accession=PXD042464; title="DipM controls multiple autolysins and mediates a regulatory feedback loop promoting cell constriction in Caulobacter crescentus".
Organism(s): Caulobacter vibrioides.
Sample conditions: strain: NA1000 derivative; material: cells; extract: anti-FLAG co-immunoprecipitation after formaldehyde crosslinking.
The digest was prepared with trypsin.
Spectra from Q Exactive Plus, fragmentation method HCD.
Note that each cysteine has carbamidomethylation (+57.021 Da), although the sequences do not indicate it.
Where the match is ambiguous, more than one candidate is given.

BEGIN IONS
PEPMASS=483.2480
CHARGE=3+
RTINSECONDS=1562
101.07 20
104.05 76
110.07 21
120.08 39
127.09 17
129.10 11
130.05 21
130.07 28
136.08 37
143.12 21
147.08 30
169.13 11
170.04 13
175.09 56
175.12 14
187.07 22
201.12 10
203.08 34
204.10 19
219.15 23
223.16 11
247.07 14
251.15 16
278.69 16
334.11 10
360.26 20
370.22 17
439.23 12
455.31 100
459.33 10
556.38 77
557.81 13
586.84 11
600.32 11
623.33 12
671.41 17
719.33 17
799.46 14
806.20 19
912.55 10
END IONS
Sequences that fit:
1) MAMDSLQDPVAK[+14.0157]K - medium
2) MAMDSLQDPVAKK[+14.0157] - very low
The peaks do not settle the modification site.
From protein: Soluble lytic murein transglycosylase SdpA (sdpA, A0A0H3C7P1) | Protein positions: 76-88 | Species: Caulobacter vibrioides
Explained peaks, taking the likeliest candidate: 101.07 [immonium Q], 104.05 [immonium M], 129.10 [y1-H2O], 175.09 [a2], 203.08 [b2], 278.69 [y5++], 334.11 [internal MDS], 360.26 [y3], 459.33 [y4], 556.38 [y5], 557.81 [y10++], 623.33 [y11++], 671.41 [y6], 799.46 [y7], 912.55 [y8]